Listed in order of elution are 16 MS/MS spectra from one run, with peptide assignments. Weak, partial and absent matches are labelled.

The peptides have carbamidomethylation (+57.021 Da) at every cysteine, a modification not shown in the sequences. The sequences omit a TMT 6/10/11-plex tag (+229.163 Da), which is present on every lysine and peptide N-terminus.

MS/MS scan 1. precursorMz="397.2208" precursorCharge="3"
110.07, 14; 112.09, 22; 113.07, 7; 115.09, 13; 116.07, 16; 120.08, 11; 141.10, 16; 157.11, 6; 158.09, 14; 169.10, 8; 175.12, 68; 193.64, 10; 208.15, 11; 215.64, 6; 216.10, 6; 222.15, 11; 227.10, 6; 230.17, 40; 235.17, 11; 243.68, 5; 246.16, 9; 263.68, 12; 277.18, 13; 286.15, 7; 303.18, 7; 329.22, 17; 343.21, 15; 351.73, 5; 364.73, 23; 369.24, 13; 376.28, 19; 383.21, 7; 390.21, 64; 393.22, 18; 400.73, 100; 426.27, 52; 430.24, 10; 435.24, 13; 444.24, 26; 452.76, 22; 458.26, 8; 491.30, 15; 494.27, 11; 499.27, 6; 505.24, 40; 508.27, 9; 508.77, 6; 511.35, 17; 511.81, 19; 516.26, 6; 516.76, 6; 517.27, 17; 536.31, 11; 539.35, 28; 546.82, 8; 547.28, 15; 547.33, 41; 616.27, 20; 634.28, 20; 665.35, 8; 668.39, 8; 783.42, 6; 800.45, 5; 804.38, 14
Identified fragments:
y1 175.12
y2 303.18
y3 390.21
y4 505.24
y5 634.28
y7 804.38
b1++ 193.64
b2++ 222.15
b4++ 343.21
b5 800.45
b5++ 400.73
b6++ 444.24
b7++ 508.27
y1-H2O 157.11
y1-NH3 158.09
y2-NH3 286.15
y5-H2O 616.27
b2-NH3 426.27
b3-NH3 539.35
b4-NH3 668.39
b5-NH3 783.42
b6-H2O++ 435.24
b7-H2O++ 499.27
int SQ 216.10
immonium R-NH3 112.09
whole tag 230.17
What it could be:
* RGLEDSQR (confidence 99%)
Modifications: only the fixed ones
Bond coverage: 7 of 7
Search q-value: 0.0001
Protein's organism: Mus musculus

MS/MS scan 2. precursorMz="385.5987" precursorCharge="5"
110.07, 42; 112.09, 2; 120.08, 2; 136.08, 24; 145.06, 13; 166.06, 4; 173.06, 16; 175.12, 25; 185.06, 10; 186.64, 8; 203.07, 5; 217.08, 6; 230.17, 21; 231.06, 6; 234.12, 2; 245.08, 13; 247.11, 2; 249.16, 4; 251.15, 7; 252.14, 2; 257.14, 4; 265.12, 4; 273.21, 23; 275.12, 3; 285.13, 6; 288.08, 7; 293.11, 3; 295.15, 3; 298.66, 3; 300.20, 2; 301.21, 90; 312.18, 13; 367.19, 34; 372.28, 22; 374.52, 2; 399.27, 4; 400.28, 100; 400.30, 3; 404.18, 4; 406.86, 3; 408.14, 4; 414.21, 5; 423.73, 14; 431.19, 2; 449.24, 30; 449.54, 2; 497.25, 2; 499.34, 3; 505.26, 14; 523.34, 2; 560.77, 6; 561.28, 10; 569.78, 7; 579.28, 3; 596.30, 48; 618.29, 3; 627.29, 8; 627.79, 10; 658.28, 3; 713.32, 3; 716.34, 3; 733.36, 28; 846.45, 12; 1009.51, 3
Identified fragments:
y1 175.12
y2 312.18
y3 449.24
y4 596.30
y4++ 298.66
y5 733.36
y5++ 367.19
y6 846.45
y6++ 423.73
y7 1009.51
y7++ 505.26
y8++ 569.78
y9++ 627.29
y11++ 713.32
b1 301.21
b2 400.28
b3 499.34
y2-NH3 295.15
y4-NH3 579.28
y5-NH3 716.34
y8-H2O++ 560.77
y9-H2O++ 618.29
a1 273.21
a2 372.28
int GD-CO 145.06
int GD 173.06
int DD-CO 203.07
int DE-CO 217.08
int DD 231.06
int DE 245.08
int LH 251.15
int HF-CO 257.14
int EY-CO 265.12
int HH 275.12
int HF 285.13
int GDD 288.08
int EY 293.11
int DEY 408.14
int YLH 414.21
int YLHF 561.28
immonium H 110.07
immonium R-NH3 112.09
immonium F 120.08
immonium Y 136.08
whole tag 230.17
y9++ isotope 627.79
What it could be:
* AVVGDDEYLHFHHR (confidence 99%)
Modifications: only the fixed ones
Bond coverage: 12 of 13
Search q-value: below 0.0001
Protein's organism: Mus musculus

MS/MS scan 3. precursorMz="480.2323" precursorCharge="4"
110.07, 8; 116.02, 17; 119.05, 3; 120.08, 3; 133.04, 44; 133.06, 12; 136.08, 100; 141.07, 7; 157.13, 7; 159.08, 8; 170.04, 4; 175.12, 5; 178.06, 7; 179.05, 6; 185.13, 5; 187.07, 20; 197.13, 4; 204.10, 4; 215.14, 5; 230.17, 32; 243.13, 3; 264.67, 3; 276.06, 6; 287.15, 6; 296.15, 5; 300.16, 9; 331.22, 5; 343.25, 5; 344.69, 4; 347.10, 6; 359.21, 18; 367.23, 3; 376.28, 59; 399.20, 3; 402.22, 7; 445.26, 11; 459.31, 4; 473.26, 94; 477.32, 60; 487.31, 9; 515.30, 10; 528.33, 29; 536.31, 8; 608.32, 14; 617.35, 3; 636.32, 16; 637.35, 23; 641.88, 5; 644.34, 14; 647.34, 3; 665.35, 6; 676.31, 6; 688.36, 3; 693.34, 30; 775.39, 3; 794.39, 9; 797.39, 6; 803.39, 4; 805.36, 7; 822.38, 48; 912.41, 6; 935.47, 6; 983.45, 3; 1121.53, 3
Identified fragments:
y1 376.28
y2 477.32
y3 637.35
y4 797.39
y4++ 399.20
y5 912.41
y6 983.45
b1 359.21
b2 473.26
b3 636.32
b4 693.34
b5 822.38
b6 935.47
b8 1121.53
y2-H2O 459.31
b4-NH3 676.31
b5-NH3 805.36
a1 331.22
a2 445.26
a3 608.32
a4 665.35
a5 794.39
int LA-CO 157.13
int GE-CO 159.08
int LA 185.13
int GE 187.07
int EL-CO 215.14
int EL 243.13
int DC 276.06
int GEL 300.16
int ADC 347.10
immonium C(cam) 133.04
immonium Y 136.08
whole tag 230.17
What it could be:
* ENYGELADCCTK (confidence 99%)
Modifications: only the fixed ones
Bond coverage: 11 of 11
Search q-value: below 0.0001
Protein's organism: Mus musculus

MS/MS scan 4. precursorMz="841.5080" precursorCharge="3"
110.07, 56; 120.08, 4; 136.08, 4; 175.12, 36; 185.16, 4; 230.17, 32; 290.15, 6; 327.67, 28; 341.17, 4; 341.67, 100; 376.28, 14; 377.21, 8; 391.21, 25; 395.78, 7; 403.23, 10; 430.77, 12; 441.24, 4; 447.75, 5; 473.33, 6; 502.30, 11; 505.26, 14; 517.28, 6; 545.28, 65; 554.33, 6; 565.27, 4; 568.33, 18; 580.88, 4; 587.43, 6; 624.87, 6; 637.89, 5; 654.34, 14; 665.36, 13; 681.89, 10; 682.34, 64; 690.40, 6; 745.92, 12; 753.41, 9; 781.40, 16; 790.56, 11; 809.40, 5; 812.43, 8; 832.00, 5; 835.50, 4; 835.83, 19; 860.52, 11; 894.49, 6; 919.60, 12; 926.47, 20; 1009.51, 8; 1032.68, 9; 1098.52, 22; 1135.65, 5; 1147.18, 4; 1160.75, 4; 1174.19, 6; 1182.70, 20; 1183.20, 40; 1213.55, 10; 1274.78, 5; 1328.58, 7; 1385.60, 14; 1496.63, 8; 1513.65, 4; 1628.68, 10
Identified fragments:
y1 376.28
y3 790.56
y3++ 395.78
y4 919.60
y5 1032.68
y6 1160.75
y6++ 580.88
y7 1274.78
y7++ 637.89
y10++ 832.00
b1 587.43
b4 860.52
b4++ 430.77
b6 1135.65
b6++ 568.33
b7++ 624.87
b8++ 681.89
b9++ 745.92
precursor-H2O+++ 835.50
precursor-NH3+++ 835.83
immonium F 120.08
whole tag 230.17
What it could be:
* KGTDFQLNQLEGKK (confidence 99%)
Modifications: only the fixed ones
Bond coverage: 9 of 13
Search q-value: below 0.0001

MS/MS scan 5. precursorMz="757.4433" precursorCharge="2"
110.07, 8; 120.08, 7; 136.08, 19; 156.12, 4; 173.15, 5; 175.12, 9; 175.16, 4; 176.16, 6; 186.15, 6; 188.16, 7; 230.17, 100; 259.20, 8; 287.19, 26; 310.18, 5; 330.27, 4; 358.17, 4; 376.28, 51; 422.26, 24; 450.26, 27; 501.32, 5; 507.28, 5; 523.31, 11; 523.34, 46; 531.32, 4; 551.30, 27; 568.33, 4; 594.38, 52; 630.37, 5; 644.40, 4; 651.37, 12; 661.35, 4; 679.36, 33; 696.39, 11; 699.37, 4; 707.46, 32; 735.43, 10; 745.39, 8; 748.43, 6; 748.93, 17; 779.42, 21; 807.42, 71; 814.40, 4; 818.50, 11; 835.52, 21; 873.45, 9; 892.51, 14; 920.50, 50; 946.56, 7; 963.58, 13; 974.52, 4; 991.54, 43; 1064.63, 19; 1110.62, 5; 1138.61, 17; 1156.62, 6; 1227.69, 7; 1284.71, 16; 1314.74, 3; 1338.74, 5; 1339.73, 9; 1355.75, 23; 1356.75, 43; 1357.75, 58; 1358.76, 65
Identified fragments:
y1 376.28
y2 523.34
y3 594.38
y4 707.46
y5 835.52
y6 963.58
y7 1064.63
y8 1227.69
b1 287.19
b2 450.26
b3 551.30
b4 679.36
b5 807.42
b6 920.50
b7 991.54
b8 1138.61
y5-NH3 818.50
y6-NH3 946.56
b4-H2O 661.35
b7-NH3 974.52
a1 259.20
a2 422.26
a3 523.31
a4 651.37
a5 779.42
a6 892.51
a8 1110.62
precursor-H2O++ 748.43
precursor-NH3++ 748.93
int TQQ 358.17
immonium F 120.08
immonium Y 136.08
whole tag 230.17
What it could be:
* GYTQQLAFK (confidence 99%)
Modifications: only the fixed ones
Bond coverage: 8 of 8
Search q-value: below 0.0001
Protein's organism: Mus musculus

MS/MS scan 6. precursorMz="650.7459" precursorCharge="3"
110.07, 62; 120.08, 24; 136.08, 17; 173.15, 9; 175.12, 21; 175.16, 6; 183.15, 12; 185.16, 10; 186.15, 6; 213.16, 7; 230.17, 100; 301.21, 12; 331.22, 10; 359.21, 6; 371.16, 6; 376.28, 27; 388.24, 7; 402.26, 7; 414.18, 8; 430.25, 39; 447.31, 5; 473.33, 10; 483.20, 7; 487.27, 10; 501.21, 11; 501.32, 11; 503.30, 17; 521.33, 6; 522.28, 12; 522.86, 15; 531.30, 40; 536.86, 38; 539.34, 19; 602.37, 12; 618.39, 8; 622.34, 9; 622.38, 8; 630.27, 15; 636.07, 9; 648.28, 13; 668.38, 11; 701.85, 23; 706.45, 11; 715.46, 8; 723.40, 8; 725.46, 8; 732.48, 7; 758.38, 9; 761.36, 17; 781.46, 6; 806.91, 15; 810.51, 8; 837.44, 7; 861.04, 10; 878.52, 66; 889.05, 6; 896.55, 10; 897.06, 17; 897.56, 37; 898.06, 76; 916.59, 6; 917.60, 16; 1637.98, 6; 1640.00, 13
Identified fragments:
y1 376.28
y2 539.34
y3 668.38
y4 781.46
y5 878.52
y6++ 618.39
y8++ 725.46
y10++ 810.51
b1 331.22
b2 388.24
b3 501.32
b4 602.37
b5 715.46
b6++ 536.86
b9++ 706.45
y2-H2O 521.33
a3 473.33
immonium Y 136.08
whole tag 230.17
What it could be:
* TGITLKPLEYK (confidence 99%)
Modifications: only the fixed ones
Bond coverage: 10 of 10
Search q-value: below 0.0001
Protein's organism: Mus musculus

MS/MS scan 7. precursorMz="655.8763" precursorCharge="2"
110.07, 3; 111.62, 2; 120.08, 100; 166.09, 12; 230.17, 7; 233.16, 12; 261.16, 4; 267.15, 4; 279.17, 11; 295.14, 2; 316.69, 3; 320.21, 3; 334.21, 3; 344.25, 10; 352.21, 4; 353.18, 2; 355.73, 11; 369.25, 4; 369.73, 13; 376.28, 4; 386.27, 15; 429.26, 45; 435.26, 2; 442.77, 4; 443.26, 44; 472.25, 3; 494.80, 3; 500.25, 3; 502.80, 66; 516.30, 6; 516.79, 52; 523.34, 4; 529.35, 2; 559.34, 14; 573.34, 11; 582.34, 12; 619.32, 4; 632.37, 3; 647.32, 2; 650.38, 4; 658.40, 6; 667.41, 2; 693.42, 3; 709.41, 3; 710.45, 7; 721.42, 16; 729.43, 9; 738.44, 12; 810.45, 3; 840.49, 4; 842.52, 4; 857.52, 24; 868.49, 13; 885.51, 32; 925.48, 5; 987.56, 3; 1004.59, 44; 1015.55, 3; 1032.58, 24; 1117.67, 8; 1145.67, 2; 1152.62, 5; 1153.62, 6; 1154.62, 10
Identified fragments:
y1 166.09
y2 279.17
b6 885.51
b6++ 443.26
b7 1032.58
b7++ 516.79
b8 1145.67
b8++ 573.34
y2-H2O 261.16
b6-NH3 868.49
b7-NH3 1015.55
a6 857.52
a7 1004.59
a8 1117.67
immonium H 110.07
immonium F 120.08
whole tag 230.17
What it could be:
* NPPLPHFIF (confidence 70%)
* something unlisted (confidence 30%)
Probably co-isolated: LSVEALNSLTGEFK (3+, m/z 656.05): y1 376.28, y2 523.34, b3 529.35, b4 658.40, y4 709.41, b5 729.43, y5 810.45, b6 842.52

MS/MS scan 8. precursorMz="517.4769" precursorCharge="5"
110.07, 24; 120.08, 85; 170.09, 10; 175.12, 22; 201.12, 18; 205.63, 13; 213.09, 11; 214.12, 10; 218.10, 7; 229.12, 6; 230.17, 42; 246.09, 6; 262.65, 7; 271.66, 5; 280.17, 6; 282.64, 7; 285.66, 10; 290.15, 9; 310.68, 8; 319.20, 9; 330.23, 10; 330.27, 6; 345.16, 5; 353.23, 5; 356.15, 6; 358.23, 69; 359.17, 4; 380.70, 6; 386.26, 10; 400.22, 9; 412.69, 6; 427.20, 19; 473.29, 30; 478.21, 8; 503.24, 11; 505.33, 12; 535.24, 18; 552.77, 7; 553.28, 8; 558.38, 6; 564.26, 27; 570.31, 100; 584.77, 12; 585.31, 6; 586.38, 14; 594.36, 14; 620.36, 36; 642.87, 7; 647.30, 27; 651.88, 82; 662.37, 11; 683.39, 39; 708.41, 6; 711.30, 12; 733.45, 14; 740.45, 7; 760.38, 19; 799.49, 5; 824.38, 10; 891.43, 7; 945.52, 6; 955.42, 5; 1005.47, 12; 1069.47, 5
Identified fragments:
y1 175.12
y2 290.15
y3 427.20
y4 564.26
y4++ 282.64
y5 711.30
y5++ 356.15
y6 824.38
y6++ 412.69
y7 955.42
y7++ 478.21
y8 1069.47
y8++ 535.24
y9++ 584.77
y12+++ 585.31
b1 358.23
b3 570.31
b4 683.39
b6++ 594.36
b7++ 651.88
b8++ 708.41
y5-CH4SO 647.30
y6-CH4SO 760.38
y6-CH4SO++ 380.70
y7-CH4SO 891.43
y8-CH4SO 1005.47
y8-CH4SO++ 503.24
y9-CH4SO++ 552.77
b3-NH3 553.28
b7-H2O++ 642.87
a1 330.23
int DL-CO 201.12
int PD 213.09
int VN 214.12
int NM-CO 218.10
int DL 229.12
int NM 246.09
int VNM 345.16
int NML 359.17
int KD 473.29
int FK 505.33
int KDI 586.38
int FKD 620.36
int DLFK 733.45
int PDLFKD 945.52
immonium H 110.07
immonium F 120.08
whole tag 230.17
What it could be:
* QPDLFKDIVNMLM(+15.99)HHDR (confidence 99%)
Modifications: oxidation on M13
Bond coverage: 15 of 16
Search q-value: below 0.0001

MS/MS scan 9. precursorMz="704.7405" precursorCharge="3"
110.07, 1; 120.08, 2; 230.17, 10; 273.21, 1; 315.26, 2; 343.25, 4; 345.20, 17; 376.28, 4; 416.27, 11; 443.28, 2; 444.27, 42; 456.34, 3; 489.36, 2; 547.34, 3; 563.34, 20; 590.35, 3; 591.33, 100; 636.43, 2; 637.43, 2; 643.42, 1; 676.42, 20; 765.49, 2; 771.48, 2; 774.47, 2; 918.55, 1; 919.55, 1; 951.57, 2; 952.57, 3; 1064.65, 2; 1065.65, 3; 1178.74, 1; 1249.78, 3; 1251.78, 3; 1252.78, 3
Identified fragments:
y1 376.28
b1 343.25
b3 547.34
b6 774.47
a1 315.26
immonium F 120.08
whole tag 230.17
What it could be:
* LGFAGVVQEISFGTTK (confidence 90%)
Modifications: only the fixed ones
Bond coverage: 4 of 15
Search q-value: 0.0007
Protein's organism: Mus musculus

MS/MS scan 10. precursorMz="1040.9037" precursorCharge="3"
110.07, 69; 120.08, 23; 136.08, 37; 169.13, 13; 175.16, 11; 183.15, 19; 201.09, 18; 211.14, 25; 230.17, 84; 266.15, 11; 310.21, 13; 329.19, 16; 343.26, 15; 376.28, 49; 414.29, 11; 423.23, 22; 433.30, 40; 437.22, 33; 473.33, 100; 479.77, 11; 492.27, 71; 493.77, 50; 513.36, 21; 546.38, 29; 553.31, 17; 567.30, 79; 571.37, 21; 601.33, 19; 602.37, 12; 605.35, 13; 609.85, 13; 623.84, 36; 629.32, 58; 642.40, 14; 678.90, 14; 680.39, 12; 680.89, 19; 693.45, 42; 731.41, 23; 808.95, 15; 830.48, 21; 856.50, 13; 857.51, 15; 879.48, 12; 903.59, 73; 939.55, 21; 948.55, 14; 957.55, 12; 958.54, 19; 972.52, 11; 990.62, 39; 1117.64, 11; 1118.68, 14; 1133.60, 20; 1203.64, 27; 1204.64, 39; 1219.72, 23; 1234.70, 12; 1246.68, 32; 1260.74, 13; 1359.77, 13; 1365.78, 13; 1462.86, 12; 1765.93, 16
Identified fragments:
y1 376.28
y2 433.30
y3 546.38
y4 693.45
y6 903.59
y7 990.62
y8 1118.68
y9 1219.72
y10++ 678.90
b2 492.27
b3 629.32
b5++ 437.22
b6++ 493.77
b7 1133.60
b7++ 567.30
b8 1246.68
b8++ 623.84
b9 1359.77
b9++ 680.39
a3 601.33
int PI-CO 183.15
int PI 211.14
immonium H 110.07
immonium F 120.08
whole tag 230.17
b9++ isotope 680.89
What it could be:
* FDHPFLFIIFEEHTQSPIFLGK (confidence 99%)
Modifications: only the fixed ones
Bond coverage: 16 of 21
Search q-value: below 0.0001
Protein's organism: Mus musculus

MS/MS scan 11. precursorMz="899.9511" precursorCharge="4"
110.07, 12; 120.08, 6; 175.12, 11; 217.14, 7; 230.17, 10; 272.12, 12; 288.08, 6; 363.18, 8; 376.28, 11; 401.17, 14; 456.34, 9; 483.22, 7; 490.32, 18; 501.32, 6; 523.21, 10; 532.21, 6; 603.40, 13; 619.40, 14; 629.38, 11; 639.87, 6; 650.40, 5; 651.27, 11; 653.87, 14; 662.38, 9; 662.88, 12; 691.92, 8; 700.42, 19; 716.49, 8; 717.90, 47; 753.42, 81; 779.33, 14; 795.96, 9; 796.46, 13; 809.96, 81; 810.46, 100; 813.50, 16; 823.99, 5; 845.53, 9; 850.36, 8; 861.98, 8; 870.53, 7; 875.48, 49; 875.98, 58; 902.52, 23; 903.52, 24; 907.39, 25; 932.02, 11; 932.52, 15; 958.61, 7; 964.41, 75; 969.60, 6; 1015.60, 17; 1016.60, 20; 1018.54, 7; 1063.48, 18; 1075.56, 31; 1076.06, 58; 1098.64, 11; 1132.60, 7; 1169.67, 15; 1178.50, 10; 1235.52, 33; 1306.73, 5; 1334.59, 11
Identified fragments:
y1 175.12
y3 363.18
y4 523.21
y5 651.27
y6 779.33
y7 850.36
y8 907.39
y9 964.41
y10 1063.48
y11 1178.50
y12 1235.52
y13 1334.59
b3 501.32
b4 629.38
b5 700.42
b6 813.50
b7 870.53
b8 969.60
b9 1098.64
b10 1169.67
b11 1306.73
b11++ 653.87
b12++ 717.90
b13++ 753.42
b14++ 809.96
b15++ 875.48
b16++ 932.02
b19++ 1075.56
int VGD 272.12
int GDD 288.08
int IGDD 401.17
immonium H 110.07
whole tag 230.17
b14++ isotope 810.46
b15++ isotope 875.98
b16++ isotope 932.52
b19++ isotope 1076.06
What it could be:
* SALQAIGVEAHQAIMIGDDIVGDVGGAQQCGMR (confidence 99%)
Modifications: only the fixed ones
Bond coverage: 27 of 32
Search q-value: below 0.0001
Protein's organism: Mus musculus
Probably co-isolated: LLYPADIPVGNDQLLELLNK (3+, m/z 899.53): y1 376.28, b2 456.34, y2 490.32, y3 603.40, b3 619.40, y4 716.49, y5 845.53, b6 902.52, y6 958.61, b7 1015.60

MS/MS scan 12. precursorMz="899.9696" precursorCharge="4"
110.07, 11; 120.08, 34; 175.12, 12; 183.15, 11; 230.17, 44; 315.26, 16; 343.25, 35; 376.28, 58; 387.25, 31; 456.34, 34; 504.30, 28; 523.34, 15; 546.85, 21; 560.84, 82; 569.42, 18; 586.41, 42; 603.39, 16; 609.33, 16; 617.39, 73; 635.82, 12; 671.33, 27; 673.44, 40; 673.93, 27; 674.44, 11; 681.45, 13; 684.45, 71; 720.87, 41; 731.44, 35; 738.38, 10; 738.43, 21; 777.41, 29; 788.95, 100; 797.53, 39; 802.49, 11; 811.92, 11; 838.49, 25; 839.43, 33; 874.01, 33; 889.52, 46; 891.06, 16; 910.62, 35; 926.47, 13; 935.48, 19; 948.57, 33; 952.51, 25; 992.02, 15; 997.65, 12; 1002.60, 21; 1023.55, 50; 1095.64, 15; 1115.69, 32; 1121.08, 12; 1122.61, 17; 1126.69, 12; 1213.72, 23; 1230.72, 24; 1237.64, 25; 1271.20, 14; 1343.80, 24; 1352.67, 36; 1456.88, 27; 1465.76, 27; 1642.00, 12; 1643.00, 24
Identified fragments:
y1 376.28
y2 523.34
y4 738.43
y6 948.57
y7 1095.64
b9++ 635.82
b10++ 671.33
b11++ 720.87
b12++ 777.41
b15++ 935.48
b16++ 992.02
b13-H2O++ 811.92
b15-H2O++ 926.47
immonium H 110.07
immonium F 120.08
whole tag 230.17
What it could be:
* VIDELSSCHAVLSTQLADAMMFPISQFK (confidence 90%)
Modifications: only the fixed ones
Bond coverage: 11 of 27
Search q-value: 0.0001
Probably co-isolated: IILDLISESPIK (2+, m/z 900.07): b2 456.34, b3 569.42, y3 586.41, y4 673.44, b4 684.45, b5 797.53, y5 802.49, y6 889.52, b6 910.62, b7 997.65, y7 1002.60, y8 1115.69, b8 1126.69, b9 1213.72, y9 1230.72, y10 1343.80, y11 1456.88

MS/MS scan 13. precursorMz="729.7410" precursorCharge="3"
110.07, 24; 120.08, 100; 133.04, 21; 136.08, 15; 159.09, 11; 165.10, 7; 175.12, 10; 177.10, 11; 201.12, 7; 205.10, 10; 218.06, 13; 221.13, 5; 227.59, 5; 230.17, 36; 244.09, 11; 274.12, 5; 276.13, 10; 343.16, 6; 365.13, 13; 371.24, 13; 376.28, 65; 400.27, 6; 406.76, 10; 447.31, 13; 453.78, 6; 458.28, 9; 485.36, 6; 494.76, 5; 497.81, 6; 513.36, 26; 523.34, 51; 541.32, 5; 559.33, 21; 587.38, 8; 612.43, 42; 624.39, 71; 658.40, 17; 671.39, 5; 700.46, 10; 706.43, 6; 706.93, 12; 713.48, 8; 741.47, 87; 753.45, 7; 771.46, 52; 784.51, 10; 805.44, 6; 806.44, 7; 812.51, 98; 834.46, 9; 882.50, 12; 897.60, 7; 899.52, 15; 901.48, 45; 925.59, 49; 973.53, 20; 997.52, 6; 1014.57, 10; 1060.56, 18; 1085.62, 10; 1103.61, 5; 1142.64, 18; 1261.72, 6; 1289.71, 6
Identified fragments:
y1 175.12
y6 805.44
y8 973.53
y9 1060.56
b2 458.28
b3 559.33
b4 658.40
b6 901.48
b7 1014.57
y14-NH3++ 806.44
b3-H2O 541.32
immonium W 159.09
whole tag 230.17
What it could be:
* EVTVQDLLSPASIWLMR (confidence 90%)
Modifications: only the fixed ones
Bond coverage: 9 of 16
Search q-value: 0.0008

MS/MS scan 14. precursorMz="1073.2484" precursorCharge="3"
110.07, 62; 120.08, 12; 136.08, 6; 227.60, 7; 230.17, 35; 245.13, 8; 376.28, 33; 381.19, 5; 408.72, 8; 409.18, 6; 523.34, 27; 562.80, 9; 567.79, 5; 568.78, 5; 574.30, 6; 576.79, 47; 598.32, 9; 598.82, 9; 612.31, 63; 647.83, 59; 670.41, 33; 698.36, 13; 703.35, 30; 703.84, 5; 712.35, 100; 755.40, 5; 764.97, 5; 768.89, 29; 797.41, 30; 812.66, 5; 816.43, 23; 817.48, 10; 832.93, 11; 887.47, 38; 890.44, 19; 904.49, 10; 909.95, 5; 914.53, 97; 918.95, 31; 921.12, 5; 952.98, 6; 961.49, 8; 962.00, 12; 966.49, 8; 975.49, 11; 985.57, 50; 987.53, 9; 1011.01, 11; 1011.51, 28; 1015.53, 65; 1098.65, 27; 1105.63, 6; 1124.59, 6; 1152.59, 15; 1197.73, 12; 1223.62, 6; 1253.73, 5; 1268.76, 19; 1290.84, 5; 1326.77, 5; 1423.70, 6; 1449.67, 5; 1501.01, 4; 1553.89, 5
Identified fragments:
y1 376.28
y2 523.34
y3 670.41
y4 817.48
y5 914.53
y6 985.57
y7 1098.65
y8 1197.73
y9 1268.76
y12 1553.89
b3 574.30
b4 703.35
b5 816.43
b6 887.47
b7 1015.53
b8 1152.59
b8++ 576.79
b9 1223.62
b9++ 612.31
b10++ 647.83
b11 1423.70
b11++ 712.35
b12++ 768.89
b13++ 797.41
b14++ 832.93
b15++ 890.44
b16++ 918.95
b17++ 975.49
b18++ 1011.01
b8-H2O++ 567.79
b11-NH3++ 703.84
b16-H2O++ 909.95
b17-H2O++ 966.49
a7 987.53
a8 1124.59
int PF 245.13
int HAAE 409.18
immonium H 110.07
immonium F 120.08
whole tag 230.17
What it could be:
* ESQELAQHAAEIGADGIAVIAPFFFK (confidence 99%)
Modifications: only the fixed ones
Bond coverage: 23 of 25
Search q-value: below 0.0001
Protein's organism: Mus musculus

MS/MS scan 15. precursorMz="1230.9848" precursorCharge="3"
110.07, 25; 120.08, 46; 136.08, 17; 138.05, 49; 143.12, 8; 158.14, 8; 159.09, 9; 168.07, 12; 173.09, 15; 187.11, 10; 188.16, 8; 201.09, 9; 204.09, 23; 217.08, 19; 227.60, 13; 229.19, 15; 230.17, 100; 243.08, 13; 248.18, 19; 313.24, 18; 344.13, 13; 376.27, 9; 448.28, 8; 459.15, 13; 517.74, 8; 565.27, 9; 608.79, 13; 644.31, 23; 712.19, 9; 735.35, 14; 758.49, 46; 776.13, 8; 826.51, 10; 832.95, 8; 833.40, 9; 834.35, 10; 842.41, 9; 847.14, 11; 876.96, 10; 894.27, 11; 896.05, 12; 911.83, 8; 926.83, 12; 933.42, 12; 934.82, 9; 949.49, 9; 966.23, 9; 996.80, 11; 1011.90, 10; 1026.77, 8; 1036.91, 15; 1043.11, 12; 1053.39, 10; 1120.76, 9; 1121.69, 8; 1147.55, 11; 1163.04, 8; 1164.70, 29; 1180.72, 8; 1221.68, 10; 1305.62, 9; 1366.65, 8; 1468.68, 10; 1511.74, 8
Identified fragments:
y1 376.27
y5 758.49
y6++ 448.28
y9 1164.70
b7 933.42
b9 1147.55
b11 1305.62
b12 1468.68
immonium H 110.07
immonium Y 136.08
whole tag 230.17
What it could be:
* GGVDDEMTLSAYITMALLESSLPATHPVVSK (confidence 90%)
Modifications: only the fixed ones
Bond coverage: 8 of 30
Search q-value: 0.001

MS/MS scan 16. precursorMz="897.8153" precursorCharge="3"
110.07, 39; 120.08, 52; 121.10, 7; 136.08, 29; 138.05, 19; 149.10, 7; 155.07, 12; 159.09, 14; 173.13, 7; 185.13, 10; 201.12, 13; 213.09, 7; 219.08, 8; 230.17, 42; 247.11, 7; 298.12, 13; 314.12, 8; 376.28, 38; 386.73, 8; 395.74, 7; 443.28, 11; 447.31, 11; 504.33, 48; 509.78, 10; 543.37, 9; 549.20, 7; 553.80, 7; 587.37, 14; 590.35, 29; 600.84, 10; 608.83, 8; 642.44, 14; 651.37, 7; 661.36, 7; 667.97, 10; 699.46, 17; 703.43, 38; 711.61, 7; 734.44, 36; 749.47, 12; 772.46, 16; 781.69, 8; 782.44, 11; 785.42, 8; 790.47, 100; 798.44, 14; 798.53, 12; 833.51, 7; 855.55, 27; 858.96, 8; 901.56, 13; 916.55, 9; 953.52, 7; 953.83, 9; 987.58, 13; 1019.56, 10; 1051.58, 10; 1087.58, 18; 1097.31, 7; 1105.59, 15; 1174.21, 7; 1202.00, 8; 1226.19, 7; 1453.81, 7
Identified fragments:
y1 376.28
y2 447.31
y3 504.33
y4 651.37
y5 798.44
b2 443.28
b3 590.35
b4 703.43
b5 790.47
b8 1105.59
y4-CH4SO 587.37
y5-CH4SO 734.44
y6-CH4SO 833.51
y8-CH4SO 1051.58
y13-NH3++ 785.42
b5-H2O 772.46
b8-H2O 1087.58
int LS-CO 173.13
int AL 185.13
int LS 201.12
int MS 219.08
int M(+15.99)V 247.11
immonium F 120.08
whole tag 230.17
What it could be:
* NVFLSPMSISSALAM(+15.99)VFM(+15.99)GAK (confidence 99%)
Modifications: oxidation on M15 and oxidation on M18
Bond coverage: 10 of 20
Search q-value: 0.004

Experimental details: Organism(s): Mus musculus. Tissue-resolved proteome and N-glycoproteome atlas of adult male and female C57BL/6N mice across many tissues. Each tissue was analysed as a TMT 11-plex set of five males and five females plus a pooled reference. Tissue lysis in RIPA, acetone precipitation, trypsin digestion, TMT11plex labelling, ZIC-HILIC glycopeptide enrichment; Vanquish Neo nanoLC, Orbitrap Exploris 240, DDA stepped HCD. Sample details: strain: C57BL/6N; sex: male and female mixed in TMT set. Digestion protease: trypsin. Fragmentation: HCD; instrument: Orbitrap Exploris 240.